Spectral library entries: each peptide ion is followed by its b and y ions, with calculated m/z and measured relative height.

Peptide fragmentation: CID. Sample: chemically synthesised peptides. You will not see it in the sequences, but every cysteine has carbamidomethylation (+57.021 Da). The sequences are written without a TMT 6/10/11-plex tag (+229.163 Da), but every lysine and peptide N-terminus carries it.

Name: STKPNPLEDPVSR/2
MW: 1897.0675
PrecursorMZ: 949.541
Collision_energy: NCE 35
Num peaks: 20
418.250 1 b2
458.272 79 y4
573.299 7 y5
663.395 2 b8^2
702.342 3 y6
720.909 10 b9^2
740.920 3 y11^2
775.508 15 b3
791.444 2 y12^2
815.426 2 y7
818.969 2 b11^2
862.485 3 b12^2
872.561 6 b4
912.479 7 y8
986.604 5 b5
1123.574 12 y10
1196.740 2 b7
1325.783 11 b8
1440.810 100 b9
1723.963 2 b12

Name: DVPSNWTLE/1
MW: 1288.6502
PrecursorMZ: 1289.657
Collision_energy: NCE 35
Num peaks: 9
444.266 29 b2
541.318 3 b3
628.350 7 b4
742.393 30 b5
846.399 31 y7
928.473 57 b6
945.468 17 y8
1029.520 63 b7
1142.604 100 b8

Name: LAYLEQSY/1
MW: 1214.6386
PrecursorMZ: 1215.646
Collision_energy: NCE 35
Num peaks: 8
343.254 4 b1
414.291 24 b2
577.355 55 b3
690.439 53 b4
819.481 95 b5
873.399 1 y7
947.540 100 b6
1034.572 79 b7

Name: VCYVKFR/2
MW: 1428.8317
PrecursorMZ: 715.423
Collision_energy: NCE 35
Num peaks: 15
322.187 7 y2
329.239 36 b1
471.292 5 y5^2
489.269 39 b2
551.307 16 y6^2
554.833 20 b5^2
628.367 48 b6^2
652.333 20 b3
679.445 27 y3
751.401 16 b4
778.514 20 y4
941.577 32 y5
1101.608 100 y6
1108.659 18 b5
1255.727 36 b6

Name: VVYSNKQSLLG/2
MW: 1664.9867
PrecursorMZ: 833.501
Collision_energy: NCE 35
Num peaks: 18
329.239 15 b1
428.307 14 b2
575.355 10 b6^2
591.370 9 b3
639.385 12 b7^2
669.385 9 y10^2
678.402 4 b4
682.901 54 b8^2
739.443 100 b9^2
792.445 4 b5
795.985 99 b10^2
874.556 4 y6
988.599 5 y7
1075.631 12 y8
1149.703 4 b6
1238.694 16 y9
1277.762 1 b7
1337.763 18 y10